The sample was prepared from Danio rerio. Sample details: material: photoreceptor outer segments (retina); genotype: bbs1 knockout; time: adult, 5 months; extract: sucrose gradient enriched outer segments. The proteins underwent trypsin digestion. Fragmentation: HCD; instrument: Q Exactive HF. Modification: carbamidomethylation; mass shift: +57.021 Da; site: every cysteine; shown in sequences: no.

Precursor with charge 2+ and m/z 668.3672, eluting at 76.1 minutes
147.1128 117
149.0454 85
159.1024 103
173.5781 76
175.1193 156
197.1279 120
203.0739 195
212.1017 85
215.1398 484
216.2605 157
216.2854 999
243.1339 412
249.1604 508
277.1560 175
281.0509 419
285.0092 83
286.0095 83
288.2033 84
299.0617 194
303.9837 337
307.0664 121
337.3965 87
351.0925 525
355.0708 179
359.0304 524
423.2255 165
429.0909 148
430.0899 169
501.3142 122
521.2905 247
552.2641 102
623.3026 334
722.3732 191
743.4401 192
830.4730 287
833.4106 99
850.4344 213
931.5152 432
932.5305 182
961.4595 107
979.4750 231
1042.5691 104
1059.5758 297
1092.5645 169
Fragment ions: y(1) = 175.1193, y(2) = 288.2033, y(4) = 501.3142, y(6) = 743.4401, y(7) = 830.4730, y(8) = 931.5152, y(9) = 1059.5758, b(2) = 277.1560, y(9)-H2O++ = 521.2905, a(2) = 249.1604
Interpretation: YLQTSLENVLR 99%
Mods: none
Molecular formula: C59H98N16O19
Bonds covered: 7 of 10
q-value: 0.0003
From protein: Photoreceptor outer segment membrane glycoprotein 2 isoform X1 (prph2la, A0AC58HPP0)
Precursor neutral mass: 1334.720 Da
Residues whose order the peaks leave open: Y1-L2, L6-E7, N8-V9